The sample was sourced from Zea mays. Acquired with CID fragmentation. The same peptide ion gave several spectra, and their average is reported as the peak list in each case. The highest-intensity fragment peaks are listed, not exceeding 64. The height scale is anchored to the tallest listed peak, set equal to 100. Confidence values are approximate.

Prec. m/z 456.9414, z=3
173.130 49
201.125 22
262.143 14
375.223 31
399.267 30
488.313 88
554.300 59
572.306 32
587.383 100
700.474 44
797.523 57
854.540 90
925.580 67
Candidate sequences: {"TVSGVAGPLVILDK": 0.99}
Mods: none
Monoisotopic mass: 1367.8024 Da
Order not fixed by the main ion series: T1-V2, S3-V5, D13-K14
Assigned peaks:
173.130 49 a2+
201.125 22 b2+
262.143 14 y2+
375.223 31 y3+
399.267 30 y7++
488.313 88 y4+
554.300 59 b7-H2O+
572.306 32 b7+
587.383 100 y5+
700.474 44 y6+
797.523 57 y7+
854.540 90 y8+
925.580 67 y9+